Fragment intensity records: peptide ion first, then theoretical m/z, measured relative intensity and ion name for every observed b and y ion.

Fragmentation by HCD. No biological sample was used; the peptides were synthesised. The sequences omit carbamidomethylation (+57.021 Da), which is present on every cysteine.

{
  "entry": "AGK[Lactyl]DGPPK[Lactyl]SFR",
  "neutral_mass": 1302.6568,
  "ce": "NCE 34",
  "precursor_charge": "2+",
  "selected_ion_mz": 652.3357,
  "m_z": [129.066,175.119,329.182,402.224,409.219,444.209,609.336,706.388,803.441,860.462,975.489,1175.605],
  "i": [3003,10000,1996,914,1015,1377,7822,1212,3528,7456,3740,2852],
  "assignment": ["b2","y1","b3","y6^2+","y3","b4","y4","y5","y6","y7","y8","y9"]
}

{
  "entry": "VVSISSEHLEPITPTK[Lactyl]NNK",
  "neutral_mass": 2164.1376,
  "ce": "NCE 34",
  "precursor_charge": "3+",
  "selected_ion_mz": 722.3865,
  "m_z": [147.113,199.144,261.156,286.176,375.199,387.211,542.803,575.315,676.362,732.396,773.415,796.918,839.426,840.434,874.463,883.950,940.492,952.510,984.008,987.547,1081.552,1084.600,1178.605,1213.642,1326.726,1463.785],
  "i": [3899,6021,2031,1924,1536,2302,540,1566,987,684,10000,513,970,685,4731,730,428,867,3679,658,2061,7153,517,2781,1616,777],
  "assignment": ["y1","b2","y2","b3","y3","y6^2+","y9^2+","y4","y5","y12^2+","y6","y13^2+","b8","y14^2+","y7","y15^2+","y16^2+","b9","y17^2+","y8","b10","y9","b11","y10","y11","y12"]
}

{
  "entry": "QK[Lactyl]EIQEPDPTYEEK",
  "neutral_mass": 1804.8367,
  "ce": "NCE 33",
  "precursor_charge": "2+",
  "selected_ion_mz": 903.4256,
  "m_z": [147.113,276.155,329.182,405.198,441.198,458.225,568.261,571.309,699.367,766.362,978.441,1107.484,1235.543,1348.627,1477.669],
  "i": [1236,1445,2144,1002,6904,2549,1904,1240,486,10000,5254,1139,691,1207,806],
  "assignment": ["y1","y2","b2","y3","y7^2+","b3","y4","b4","b5","y6","y8","y9","y10","y11","y12"]
}

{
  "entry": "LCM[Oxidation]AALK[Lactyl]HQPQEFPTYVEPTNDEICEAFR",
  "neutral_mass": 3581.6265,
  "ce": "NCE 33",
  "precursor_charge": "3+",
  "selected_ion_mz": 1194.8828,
  "m_z": [175.119,393.224,522.267,683.834,1579.706],
  "i": [7490,2491,1887,2656,10000],
  "assignment": ["y1","y3","y4","b11^2+","y13"]
}